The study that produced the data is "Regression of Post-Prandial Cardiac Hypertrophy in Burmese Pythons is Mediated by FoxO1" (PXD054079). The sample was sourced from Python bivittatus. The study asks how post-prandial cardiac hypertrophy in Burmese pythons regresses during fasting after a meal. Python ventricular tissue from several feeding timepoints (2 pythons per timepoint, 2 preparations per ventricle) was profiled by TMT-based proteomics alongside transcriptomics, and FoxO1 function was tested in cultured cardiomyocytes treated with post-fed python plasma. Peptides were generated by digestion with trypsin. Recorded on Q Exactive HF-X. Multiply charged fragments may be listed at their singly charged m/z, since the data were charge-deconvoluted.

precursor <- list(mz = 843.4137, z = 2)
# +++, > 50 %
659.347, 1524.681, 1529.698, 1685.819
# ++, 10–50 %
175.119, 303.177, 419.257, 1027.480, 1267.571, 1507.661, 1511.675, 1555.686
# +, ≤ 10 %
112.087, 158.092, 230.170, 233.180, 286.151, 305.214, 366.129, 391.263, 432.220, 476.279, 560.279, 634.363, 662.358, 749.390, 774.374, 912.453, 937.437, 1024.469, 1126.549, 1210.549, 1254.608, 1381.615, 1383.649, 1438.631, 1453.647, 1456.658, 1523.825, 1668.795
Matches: {"(+304.21)-NGWSYDVQEQR": 0.99}
Modified residues: a TMTpro tag on the N-terminus | Formula: C67[13C]7H109N19[15N]2O24 | Error: -0.1 ppm | Bonds covered: 10 of 10 | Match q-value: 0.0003 | Source protein: NADH dehydrogenase [ubiquinone] iron-sulfur protein 4, mitochondrial (NDUFS4, A0A9F2R251) | Residues: 149-159 | Residues the ladder does not order: none
Assignments:
| m/z | ion |
|---|---|
| 175.119 | y1 |
| 303.177 | y2 |
| 432.220 | y3 |
| 560.279 | y4 |
| 659.347 | y5 |
| 774.374 | y6 |
| 937.437 | y7 |
| 1024.469 | y8 |
| 1210.549 | y9 |
| 1267.571 | y10 |
| 419.257 | b1 |
| 476.279 | b2 |
| 662.358 | b3 |
| 749.390 | b4 |
| 912.453 | b5 |
| 1027.480 | b6 |
| 1126.549 | b7 |
| 1254.608 | b8 |
| 1383.649 | b9 |
| 158.092 | y1-NH3 |
| 286.151 | y2-NH3 |
| 391.263 | a1 |
| 634.363 | a3 |
| 1685.819 | parent |
| 366.129 | internal SYD |
| 112.087 | immonium R-NH3 |
| 305.214 | tag ion |